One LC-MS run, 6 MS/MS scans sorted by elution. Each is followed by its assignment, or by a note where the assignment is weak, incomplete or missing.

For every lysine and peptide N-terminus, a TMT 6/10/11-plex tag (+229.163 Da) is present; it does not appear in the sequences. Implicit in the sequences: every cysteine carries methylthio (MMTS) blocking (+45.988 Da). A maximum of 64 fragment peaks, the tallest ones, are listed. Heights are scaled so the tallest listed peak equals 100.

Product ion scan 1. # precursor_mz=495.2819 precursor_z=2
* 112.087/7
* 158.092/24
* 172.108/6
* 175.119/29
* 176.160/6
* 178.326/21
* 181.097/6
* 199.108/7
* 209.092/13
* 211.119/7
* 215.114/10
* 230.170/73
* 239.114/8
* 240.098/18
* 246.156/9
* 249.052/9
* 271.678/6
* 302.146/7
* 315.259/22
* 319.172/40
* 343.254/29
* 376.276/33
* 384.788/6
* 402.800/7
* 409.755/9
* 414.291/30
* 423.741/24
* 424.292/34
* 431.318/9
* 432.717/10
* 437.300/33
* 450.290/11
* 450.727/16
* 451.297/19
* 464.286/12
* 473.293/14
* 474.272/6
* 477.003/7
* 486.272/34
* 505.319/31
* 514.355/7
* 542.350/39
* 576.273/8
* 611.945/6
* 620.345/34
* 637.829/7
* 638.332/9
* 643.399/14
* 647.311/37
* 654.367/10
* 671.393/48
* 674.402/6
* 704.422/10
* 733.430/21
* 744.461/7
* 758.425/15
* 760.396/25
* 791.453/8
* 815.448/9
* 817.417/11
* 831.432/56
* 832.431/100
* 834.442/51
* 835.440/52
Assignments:
  230.170 whole tag
  671.393 b4
  319.172 y3
  542.350 b3
  647.311 y6
  486.272 p-H2O²⁺
  414.291 b2
  343.254 b1
  175.119 y1
  158.092 y1-NH3
  315.259 a1
  758.425 b5
  643.399 a4
  654.367 b4-NH3
  215.114 y2-NH3
  815.448 b6
  576.273 y5
  112.087 immonium R-NH3
  302.146 y3-NH3
  514.355 a3
Call: LAQESGR
Certainty: 0.85
Other possibilities: anything else, probability 0.15

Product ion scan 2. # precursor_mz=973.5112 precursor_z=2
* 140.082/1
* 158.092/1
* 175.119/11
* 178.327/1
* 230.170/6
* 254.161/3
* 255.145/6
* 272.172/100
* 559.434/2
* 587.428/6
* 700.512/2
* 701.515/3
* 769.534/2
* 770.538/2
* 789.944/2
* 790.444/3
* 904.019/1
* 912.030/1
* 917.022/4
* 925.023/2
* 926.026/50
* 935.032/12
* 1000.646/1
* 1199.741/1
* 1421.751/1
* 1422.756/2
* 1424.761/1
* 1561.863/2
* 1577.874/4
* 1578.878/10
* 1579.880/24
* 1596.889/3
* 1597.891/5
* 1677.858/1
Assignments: no ion series assigned
Call: not identified

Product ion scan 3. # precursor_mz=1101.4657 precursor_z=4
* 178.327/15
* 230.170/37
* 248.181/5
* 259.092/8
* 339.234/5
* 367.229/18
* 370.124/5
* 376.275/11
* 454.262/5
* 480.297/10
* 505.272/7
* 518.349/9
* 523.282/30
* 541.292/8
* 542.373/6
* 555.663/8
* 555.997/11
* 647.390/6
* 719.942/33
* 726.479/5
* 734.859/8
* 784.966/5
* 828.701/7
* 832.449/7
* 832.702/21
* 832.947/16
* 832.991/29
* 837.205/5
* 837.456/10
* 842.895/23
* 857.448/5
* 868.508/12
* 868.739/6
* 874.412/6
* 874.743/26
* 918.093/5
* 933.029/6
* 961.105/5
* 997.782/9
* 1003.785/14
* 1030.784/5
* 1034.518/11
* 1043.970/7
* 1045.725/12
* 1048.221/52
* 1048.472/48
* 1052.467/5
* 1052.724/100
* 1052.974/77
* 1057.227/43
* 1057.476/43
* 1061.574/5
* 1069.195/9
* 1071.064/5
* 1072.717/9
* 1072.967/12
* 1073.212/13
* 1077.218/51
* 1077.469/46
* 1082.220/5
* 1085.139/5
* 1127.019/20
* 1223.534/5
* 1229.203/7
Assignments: no ion series assigned
Call: no peptide assigned

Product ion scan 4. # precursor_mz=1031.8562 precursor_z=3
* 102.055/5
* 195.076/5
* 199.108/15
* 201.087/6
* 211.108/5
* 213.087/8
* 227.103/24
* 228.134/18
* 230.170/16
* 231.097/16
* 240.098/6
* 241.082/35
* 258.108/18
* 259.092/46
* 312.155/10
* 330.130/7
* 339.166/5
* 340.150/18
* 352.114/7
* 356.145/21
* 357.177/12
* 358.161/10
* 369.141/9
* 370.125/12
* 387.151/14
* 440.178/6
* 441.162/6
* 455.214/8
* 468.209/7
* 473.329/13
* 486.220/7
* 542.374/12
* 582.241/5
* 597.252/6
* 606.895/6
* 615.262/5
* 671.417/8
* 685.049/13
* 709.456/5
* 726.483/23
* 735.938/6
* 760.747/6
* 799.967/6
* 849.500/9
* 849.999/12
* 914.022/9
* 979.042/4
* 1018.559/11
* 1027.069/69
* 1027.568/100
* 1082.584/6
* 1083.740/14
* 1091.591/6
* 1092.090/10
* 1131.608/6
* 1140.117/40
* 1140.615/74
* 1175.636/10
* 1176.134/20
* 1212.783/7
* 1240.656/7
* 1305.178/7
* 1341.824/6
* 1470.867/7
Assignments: no ion series assigned
Call: no confident match

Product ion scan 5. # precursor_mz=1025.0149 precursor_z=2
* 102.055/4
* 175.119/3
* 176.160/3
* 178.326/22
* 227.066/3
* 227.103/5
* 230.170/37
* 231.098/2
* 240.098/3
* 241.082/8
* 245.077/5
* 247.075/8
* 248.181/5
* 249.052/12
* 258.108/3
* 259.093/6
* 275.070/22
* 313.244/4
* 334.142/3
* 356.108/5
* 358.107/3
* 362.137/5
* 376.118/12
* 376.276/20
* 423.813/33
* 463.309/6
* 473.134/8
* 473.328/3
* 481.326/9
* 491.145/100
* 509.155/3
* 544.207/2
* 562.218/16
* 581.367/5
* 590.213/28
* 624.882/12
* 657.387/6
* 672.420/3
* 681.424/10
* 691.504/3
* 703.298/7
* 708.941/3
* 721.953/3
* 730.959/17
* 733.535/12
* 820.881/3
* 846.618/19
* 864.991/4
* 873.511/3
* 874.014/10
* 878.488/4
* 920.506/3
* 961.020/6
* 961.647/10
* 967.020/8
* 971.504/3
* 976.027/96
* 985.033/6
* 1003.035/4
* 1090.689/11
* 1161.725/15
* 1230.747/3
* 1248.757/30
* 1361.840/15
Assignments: no ion series assigned
Call: unassigned

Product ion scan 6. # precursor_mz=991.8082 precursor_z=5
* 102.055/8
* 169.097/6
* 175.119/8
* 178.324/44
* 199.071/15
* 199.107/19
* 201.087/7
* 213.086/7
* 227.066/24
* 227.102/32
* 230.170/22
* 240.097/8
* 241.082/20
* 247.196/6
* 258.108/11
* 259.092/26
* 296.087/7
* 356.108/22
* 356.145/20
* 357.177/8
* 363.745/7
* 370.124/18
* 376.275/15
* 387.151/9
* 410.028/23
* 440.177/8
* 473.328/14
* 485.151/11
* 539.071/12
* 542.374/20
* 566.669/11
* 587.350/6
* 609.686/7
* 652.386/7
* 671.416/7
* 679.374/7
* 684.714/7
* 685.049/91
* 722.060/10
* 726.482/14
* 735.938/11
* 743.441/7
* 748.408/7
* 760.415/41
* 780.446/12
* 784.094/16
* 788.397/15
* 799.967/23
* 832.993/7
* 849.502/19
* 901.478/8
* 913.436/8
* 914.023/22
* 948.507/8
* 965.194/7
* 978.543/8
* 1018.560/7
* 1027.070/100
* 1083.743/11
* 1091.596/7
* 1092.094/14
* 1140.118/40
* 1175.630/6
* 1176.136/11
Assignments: no ion series assigned
Call: unassigned

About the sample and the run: Sample organism: Mus musculus. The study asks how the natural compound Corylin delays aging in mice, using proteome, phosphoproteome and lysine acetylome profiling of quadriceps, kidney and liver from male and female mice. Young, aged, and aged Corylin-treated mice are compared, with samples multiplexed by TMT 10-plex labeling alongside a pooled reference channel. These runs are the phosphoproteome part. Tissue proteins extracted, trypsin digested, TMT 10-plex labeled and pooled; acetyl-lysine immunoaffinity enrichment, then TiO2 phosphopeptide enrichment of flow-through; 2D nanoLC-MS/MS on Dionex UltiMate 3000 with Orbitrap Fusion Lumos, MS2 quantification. Sample conditions: strain: C57BL/6J; material: quadriceps muscle; extract: TiO2 phosphopeptide enrichment (acetyl-lysine flow-through); sex: male; mixed groups: young, aged, aged + Corylin, pooled reference. The protease here was trypsin. MS used: Orbitrap Fusion Lumos.